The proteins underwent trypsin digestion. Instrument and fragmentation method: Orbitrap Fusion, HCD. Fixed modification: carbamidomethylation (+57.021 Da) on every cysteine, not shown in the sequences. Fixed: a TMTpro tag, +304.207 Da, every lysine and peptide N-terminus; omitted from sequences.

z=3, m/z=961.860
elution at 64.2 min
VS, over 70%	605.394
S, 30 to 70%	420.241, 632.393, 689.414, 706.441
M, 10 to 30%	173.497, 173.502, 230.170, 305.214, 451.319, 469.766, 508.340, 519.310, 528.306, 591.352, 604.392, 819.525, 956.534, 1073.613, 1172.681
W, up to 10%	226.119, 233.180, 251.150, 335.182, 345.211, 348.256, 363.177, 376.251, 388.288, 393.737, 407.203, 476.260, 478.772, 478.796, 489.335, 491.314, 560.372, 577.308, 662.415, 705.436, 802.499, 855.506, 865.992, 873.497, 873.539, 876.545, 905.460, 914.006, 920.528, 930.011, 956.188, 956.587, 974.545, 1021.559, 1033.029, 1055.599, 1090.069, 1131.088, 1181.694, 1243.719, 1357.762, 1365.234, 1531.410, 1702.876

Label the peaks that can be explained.
451.319 -> y1, 508.340 -> y2, 605.394 -> y3, 706.441 -> y4, 819.525 -> y5, 956.587 -> y6, 478.796 -> y6++, 1181.694 -> y8, 591.352 -> y8++, 420.241 -> b1, 519.310 -> b2, 632.393 -> b3, 689.414 -> b4, 873.497 -> b6, 974.545 -> b7, 1073.613 -> b8, 1172.681 -> b9, 1243.719 -> b10, 1357.762 -> b11, 1702.876 -> b14, 1033.029 -> b17++, 345.211 -> y4-NH3++, 802.499 -> y5-NH3, 956.534 -> b7-H2O, 1055.599 -> b8-H2O, 1131.088 -> b19-H2O++, 491.314 -> a2, 604.392 -> a3, 956.188 -> parent-NH3+++, 226.119 -> int. PQ, 251.150 -> int. HL, 363.177 -> int. PQH, 476.260 -> int. PQHL, 577.308 -> int. PQHLT, 305.214 -> tag ion

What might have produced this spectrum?
DVLGPSTVVANSEEPQHLTPGK (prob. 99%)

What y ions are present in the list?
y1, y2, y3, y4, y5, y6 and y8.

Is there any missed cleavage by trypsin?
Missed sites: 0.

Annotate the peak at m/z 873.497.
Ion b6 is the peak at m/z 873.497: the first 6 residues (DVLGPS), charge 1+.

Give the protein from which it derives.
Oxysterol-binding protein (Osbpl8, A0A0G2JXN8), residues 43 to 64; number of other genes with the same peptide: 1.